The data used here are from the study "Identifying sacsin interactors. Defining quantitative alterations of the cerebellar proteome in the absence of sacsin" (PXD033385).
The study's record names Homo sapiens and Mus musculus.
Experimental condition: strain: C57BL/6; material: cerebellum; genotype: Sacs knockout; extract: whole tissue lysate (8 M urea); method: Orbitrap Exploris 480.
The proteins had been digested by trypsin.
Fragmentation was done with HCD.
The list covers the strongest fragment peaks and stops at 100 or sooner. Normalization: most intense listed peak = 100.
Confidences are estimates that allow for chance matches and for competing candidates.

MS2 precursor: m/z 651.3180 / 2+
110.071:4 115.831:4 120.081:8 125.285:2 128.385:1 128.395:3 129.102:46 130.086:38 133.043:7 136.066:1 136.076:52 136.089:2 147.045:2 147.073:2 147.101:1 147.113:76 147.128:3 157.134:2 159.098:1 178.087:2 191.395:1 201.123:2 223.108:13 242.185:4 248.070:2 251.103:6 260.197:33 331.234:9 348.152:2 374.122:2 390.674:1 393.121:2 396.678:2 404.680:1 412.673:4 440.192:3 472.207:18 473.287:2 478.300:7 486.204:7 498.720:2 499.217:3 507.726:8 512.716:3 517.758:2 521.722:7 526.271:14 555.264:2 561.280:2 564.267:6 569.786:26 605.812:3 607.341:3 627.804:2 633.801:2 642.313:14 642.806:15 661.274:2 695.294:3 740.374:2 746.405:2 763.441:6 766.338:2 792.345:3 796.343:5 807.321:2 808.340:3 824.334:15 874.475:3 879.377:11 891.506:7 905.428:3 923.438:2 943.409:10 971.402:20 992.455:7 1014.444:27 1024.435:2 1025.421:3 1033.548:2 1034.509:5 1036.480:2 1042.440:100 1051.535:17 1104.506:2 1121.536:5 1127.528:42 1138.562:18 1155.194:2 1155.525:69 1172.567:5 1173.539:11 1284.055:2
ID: YSC[Carbamidomethyl]QREFALK 0.99
Modified residues: carbamidomethylation on C3
Formula: C57H88N16O17S
Mass error: -1.5 ppm
Bonds covered: 9 of 9
What each peak is: b8 1042.440, y1 147.113, b9 1155.525, Imm-Y 136.076, y1-H2O 129.102, a9 1127.528, y1-NH3 130.086, y2 260.197, a8 1014.444, y9 2+ 569.786, b7 971.402, y9 1138.562, y8 1051.535, p-NH3 2+ 642.806, b6 824.334, y8 2+ 526.271, p-H2O 2+ 642.313, a2 223.108, a7 943.409, y3 331.234, Imm-F 120.081, b7 2+ 486.204, b8 2+ 521.722, y7 891.506, y4 478.300, Imm-C(cam) 133.043, y6 763.441, b2 251.103, y9-NH3 1121.536, y8-NH3 1034.509, a6 796.343, b6 2+ 412.673, y2-H2O 242.185, b5 695.294, b8-NH3 1025.421, y7-NH3 874.475, b8-H2O 2+ 512.716, y5 607.341, y9-NH3 2+ 561.280, b8-H2O 1024.435, y8-NH3 2+ 517.758, b5 2+ 348.152, b3-H2O 393.121, SC[Carbamidomethyl] internal 248.070